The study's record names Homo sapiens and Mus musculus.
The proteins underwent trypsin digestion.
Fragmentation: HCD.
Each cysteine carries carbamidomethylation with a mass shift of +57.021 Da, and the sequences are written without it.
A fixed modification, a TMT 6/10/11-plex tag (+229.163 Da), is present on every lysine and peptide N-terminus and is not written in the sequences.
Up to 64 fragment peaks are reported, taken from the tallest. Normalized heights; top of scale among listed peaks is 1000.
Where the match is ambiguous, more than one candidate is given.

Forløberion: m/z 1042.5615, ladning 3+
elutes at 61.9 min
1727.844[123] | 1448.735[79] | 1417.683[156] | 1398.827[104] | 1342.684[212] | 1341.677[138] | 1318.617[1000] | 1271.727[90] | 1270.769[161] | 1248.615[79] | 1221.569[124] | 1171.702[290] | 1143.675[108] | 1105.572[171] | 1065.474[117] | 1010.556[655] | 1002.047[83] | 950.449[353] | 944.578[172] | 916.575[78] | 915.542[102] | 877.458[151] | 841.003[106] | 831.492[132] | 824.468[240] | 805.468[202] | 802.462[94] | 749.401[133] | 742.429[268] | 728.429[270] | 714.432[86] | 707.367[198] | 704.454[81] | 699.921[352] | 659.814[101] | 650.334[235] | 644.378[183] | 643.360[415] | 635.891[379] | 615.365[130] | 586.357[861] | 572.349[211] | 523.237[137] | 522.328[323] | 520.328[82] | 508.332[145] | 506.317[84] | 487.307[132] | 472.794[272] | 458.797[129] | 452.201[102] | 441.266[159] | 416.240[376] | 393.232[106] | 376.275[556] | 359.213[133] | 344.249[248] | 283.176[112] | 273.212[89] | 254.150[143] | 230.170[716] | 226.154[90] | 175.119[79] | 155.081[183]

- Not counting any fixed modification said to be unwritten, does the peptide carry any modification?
  Modifications to report: none.

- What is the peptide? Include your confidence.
  #1 DKELVQVQGPGVVPGVDNESASSSIR (prob. 0.99)

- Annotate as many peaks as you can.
  155.08: GP internal | 175.12: y1 | 230.17: intact tag | 254.15: PGV internal | 472.79: b4 2+ | 487.31: KE internal | 522.33: b5 2+ | 586.36: b6 2+ | 635.89: b7 2+ | 659.81: y13 2+ | 699.92: b8 2+ | 707.37: y7 | 728.43: b9 2+ | 805.47: b11 2+ | 831.49: b3 | 944.58: b4 | 950.45: y9 | 1065.47: y10 | 1171.70: b6 | 1221.57: y12 | 1270.77: b7 | 1318.62: y13 | 1398.83: b8 | 1417.68: y14 | 1727.84: y18

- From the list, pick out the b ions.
  b3, b4, b5, b6, b7, b8, b9 and b11.

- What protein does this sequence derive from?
  Proton-activated chloride channel (Pacc1, Q9D771, Mus musculus), residues 31 to 56.

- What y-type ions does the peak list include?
  y1, y7, y9, y10, y12, y13, y14 and y18.